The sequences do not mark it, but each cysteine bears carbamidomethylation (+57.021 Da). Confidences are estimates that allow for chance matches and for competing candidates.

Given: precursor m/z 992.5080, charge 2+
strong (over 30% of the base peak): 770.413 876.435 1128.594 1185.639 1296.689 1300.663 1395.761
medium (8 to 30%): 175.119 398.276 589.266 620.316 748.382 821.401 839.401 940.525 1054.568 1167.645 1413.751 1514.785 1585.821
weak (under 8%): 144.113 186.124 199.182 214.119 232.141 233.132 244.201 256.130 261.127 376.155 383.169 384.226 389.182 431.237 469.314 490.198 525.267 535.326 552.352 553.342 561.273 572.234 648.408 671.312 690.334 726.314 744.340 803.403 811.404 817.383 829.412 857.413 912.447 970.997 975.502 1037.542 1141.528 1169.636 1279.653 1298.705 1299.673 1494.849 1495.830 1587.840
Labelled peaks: 175.119 y1; 233.132 a2; 261.127 b2; 376.155 b3; 431.237 y3; 490.198 b4; 525.267 b5-CH4SO; 561.273 a5; 572.234 b5-NH3; 589.266 b5; 671.312 b6-NH3; 770.413 y6; 817.383 b7; 912.447 b8-H2O; 940.525 y8; 1037.542 y9-NH3; 1054.568 y9; 1167.645 y10; 1279.653 y11-NH3; 1296.689 y11; 1395.761 y12
Match: M(ox)LDNVVEINGLPLEQQR
Estimated confidence: 99%
PTMs: oxidation on M1
Molecular formula: C84H142N24O29S
Calculated monoisotopic mass: 1983.0095 Da
Error: -4.1 ppm
Share of listed intensity explained: 34%
Cleavages seen: 11 of 16
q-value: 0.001
Residues whose order the peaks leave open: M1-L2, G10-L11, P12-E14

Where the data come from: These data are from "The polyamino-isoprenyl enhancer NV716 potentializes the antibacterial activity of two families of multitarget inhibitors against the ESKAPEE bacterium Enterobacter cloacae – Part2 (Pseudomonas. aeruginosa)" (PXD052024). Source species: Pseudomonas aeruginosa BWHPSA046. Lysate (1 mg/mL) incubated with CyC32yne 200 µM or DMSO overnight; click reaction with desthiobiotin-PEG3-azide; acetone precipitation; streptavidin enrichment; in-gel trypsin digestion; nanoLC-MS/MS on Q Exactive Plus (HCD). The sample: strain: PAO1; material: total cell lysate; extract: streptavidin enrichment of desthiobiotin-clicked proteins. The digesting enzyme was trypsin. The data come from Q Exactive Plus. These are deconvoluted peaks, so an ion of higher charge, the precursor included, can appear at its 1+ m/z.